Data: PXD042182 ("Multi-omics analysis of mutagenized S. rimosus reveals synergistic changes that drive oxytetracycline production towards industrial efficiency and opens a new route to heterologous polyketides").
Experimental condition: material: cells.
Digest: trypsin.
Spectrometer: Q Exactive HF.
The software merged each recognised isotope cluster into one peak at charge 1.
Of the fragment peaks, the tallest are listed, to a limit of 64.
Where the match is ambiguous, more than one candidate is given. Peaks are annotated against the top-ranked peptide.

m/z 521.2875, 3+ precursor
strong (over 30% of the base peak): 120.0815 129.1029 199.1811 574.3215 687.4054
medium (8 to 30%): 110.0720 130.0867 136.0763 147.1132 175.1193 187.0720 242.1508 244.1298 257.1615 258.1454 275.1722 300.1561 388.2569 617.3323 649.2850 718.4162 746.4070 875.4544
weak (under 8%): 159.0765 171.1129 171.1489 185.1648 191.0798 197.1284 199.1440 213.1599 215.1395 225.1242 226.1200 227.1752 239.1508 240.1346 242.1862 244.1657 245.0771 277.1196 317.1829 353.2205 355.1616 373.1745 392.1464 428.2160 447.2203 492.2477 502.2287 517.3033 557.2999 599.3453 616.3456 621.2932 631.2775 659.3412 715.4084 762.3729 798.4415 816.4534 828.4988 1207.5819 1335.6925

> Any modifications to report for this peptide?
No, there is none to report.

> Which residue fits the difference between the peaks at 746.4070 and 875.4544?
The peaks are 129.0474 apart, matching glutamate (E) with residue mass 129.0426.

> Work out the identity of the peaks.
y_1 +K at 147.1132 | y_2 +Q at 275.1722 | y_3 +L at 388.2569 | y_4 +E at 517.3033 | y_5 +G at 574.3215 | y_6 +I at 687.4054 | y_7 +E at 816.4534 | y_10 +DEF at 1207.5819 | y_11 +K at 1335.6925 | b_2 +LI at 227.1752 | b_5 +KDE at 599.3453 | b_6 +F at 746.4070 | b_7 +E at 875.4544 | y_1-H2O at 129.1029 | y_1-NH3 at 130.0867 | y_2-H2O at 257.1615 | y_2-NH3 at 258.1454 | y_5-NH3 at 557.2999 | y_7-H2O at 798.4415 | y_11-H2O^2 at 659.3412 | a_2 at 199.1811 | a_6 at 718.4162 | int GE-CO at 159.0765 | int IG at 171.1129 | int GE at 187.0720 | int LQ at 242.1508 | int IK at 242.1862 | int KD at 244.1298 | int DE at 245.0771 | int EF at 277.1196 | int EIG at 300.1561 | int KDE-H2O at 355.1616 | int KDE at 373.1745 | int DEF at 392.1464 | int GELQ at 428.2160 | imm. F at 120.0815

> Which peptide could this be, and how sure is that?
LIKDEFEIGELQK
Reliability: 99%

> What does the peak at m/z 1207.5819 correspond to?
m/z 1207.5819: y_10, the last 10 residues (DEFEIGELQK), charge 1+.

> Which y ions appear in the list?
y1, y2, y3, y4, y5, y6, y7, y10 and y11.

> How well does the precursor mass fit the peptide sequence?
Referenced to the computed m/z of 521.2873, the error is +0.5 ppm.